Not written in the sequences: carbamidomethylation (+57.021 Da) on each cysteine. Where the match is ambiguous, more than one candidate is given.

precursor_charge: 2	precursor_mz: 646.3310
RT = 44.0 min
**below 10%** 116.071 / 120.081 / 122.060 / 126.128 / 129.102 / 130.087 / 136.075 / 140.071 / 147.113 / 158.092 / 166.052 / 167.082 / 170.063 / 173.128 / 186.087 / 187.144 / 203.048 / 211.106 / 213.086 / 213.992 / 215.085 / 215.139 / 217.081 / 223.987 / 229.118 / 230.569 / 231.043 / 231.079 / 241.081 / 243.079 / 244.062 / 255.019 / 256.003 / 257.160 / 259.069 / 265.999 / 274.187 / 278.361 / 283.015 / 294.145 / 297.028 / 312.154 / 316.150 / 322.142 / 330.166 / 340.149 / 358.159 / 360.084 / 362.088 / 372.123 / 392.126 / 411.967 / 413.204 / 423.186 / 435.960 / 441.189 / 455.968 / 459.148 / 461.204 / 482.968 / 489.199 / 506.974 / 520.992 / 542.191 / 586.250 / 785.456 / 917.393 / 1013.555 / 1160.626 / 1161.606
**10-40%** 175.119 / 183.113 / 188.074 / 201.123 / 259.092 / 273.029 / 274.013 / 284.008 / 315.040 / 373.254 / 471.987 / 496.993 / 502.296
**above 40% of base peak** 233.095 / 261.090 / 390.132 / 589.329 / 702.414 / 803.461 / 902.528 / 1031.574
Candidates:
1. MEEVTLSEVVR (0.99)
Matched intensity: 69%; Taxon: Homo sapiens; Observed mass: 1290.647 Da; Order not shown by the fragments: M1-E2
Peak identities:
m/z 158.092: y1-17
m/z 173.128: internal VT-28
m/z 175.119: y1
m/z 183.113: internal VT-18
m/z 187.144: internal TL-28
m/z 201.123: internal VT
m/z 211.106: internal EV-18
m/z 215.139: internal TL
m/z 217.081: internal SE
m/z 229.118: internal EV
m/z 233.095: a2
m/z 241.081: internal EE-18
m/z 243.079: b2-18
m/z 257.160: y2-17
m/z 259.092: internal EE
m/z 261.090: b2
m/z 274.187: y2
m/z 312.154: internal EVT-18
m/z 316.150: internal SEV
m/z 330.166: internal EVT
m/z 340.149: internal EEV-18
m/z 358.159: internal EEV
m/z 372.123: b3-18
m/z 373.254: y3
m/z 390.132: b3
m/z 461.204: a4
m/z 489.199: b4
m/z 502.296: y4
m/z 589.329: y5
m/z 702.414: y6
m/z 785.456: y7-18
m/z 803.461: y7
m/z 902.528: y8
m/z 1013.555: y9-18
m/z 1031.574: y9

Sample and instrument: Organism: Homo sapiens. Proteins were digested with trypsin. Fragmented by HCD.